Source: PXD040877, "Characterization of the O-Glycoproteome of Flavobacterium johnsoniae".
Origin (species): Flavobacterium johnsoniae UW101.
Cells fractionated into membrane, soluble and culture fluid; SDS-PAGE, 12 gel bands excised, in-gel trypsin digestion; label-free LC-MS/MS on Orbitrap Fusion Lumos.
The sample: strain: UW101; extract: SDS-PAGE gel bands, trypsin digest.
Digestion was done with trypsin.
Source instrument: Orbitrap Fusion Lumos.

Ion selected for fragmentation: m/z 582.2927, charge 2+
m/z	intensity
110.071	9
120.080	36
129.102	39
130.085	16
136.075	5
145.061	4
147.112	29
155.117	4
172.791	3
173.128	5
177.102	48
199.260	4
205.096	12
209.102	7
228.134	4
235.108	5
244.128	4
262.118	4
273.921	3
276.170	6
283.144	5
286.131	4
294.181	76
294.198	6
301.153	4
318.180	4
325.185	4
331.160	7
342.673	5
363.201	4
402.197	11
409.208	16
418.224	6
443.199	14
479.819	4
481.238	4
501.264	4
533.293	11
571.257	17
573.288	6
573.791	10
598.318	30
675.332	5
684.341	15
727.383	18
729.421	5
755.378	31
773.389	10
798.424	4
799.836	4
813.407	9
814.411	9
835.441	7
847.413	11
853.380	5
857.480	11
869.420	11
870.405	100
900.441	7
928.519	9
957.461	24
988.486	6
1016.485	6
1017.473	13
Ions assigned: 120.080 is F immonium; 129.102 is y1-H2O; 130.085 is y1-NH3; 147.112 is y1; 276.170 is y2-H2O; 286.131 is b5(2+); 294.181 is y2; 342.673 is b6(2+); 409.208 is y3; 443.199 is b4; 571.257 is b5; 573.288 is precursor-H2O(2+); 684.341 is b6; 727.383 is a7; 755.378 is b7; 853.380 is b8-NH3; 870.405 is b8; 1017.473 is b9
Match: NRGDQLAN[+0.9840]FK (confidence 0.99)
Modifications: deamidation on N8; Molecular formula: C49H78N16O17; Calculated monoisotopic mass: 1162.5731 Da; Precursor mass error: -1.9 ppm; Explained intensity: 54%; Backbone bonds with an ion: 6 of 9; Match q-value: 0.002; Measured neutral mass: 1162.571 Da